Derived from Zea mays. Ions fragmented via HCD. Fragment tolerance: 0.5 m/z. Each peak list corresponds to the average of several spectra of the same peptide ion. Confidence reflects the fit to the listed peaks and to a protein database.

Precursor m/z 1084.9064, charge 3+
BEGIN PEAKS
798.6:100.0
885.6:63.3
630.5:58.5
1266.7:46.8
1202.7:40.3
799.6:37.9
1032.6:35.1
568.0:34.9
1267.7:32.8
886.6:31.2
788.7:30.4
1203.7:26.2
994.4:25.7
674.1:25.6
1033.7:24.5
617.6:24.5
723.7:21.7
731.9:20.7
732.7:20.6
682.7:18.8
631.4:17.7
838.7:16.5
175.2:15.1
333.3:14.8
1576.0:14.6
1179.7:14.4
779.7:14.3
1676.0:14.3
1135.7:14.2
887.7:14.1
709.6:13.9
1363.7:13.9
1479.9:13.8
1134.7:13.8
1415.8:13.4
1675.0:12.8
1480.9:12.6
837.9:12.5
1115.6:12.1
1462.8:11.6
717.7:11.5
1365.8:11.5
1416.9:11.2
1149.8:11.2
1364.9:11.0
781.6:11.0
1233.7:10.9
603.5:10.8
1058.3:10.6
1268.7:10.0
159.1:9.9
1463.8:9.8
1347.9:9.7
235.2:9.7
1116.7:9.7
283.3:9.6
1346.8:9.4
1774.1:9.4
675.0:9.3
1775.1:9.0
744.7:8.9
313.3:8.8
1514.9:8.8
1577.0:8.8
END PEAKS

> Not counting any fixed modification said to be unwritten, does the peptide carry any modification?
Yes, the peptide carries oxidation on M23.

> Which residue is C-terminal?
That is arginine (R).

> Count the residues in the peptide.
33 residues in total.

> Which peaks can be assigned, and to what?
y_1: 175.2
y_3: 333.3
y_6: 630.5
y_8: 798.6
y_9: 885.6
y_10: 1032.6
y_11: 1179.7
y_12: 1266.7
y_13: 1365.8
y_14: 1479.9
b_2: 159.1
b_13: 1149.8
b_15: 1363.7
b_15^2+: 682.7
b_16: 1462.8
b_16^2+: 731.9
b_17: 1576.0
b_17^2+: 788.7
b_18: 1675.0
b_18^2+: 837.9
b_19: 1774.1
b_21^2+: 994.4
y_8-17: 781.6
b_15-17: 1346.8
b_17-18^2+: 779.7
y_6 isotope: 631.4
y_8 isotope: 799.6
y_9 isotope: 886.6
y_10 isotope: 1033.7
y_12 isotope: 1267.7
b_15 isotope: 1364.9
y_14 isotope: 1480.9
b_17 isotope: 1577.0
b_18 isotope: 1676.0
b_19 isotope: 1775.1

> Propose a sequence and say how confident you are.
SAAPGGVGIRPADVDVLVVNVSM[Oxidation]FSPAPSLSAR (very strong, 99%)

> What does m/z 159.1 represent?
The peak at m/z 159.1 is b_2: the first 2 residues (SA), charge 1+.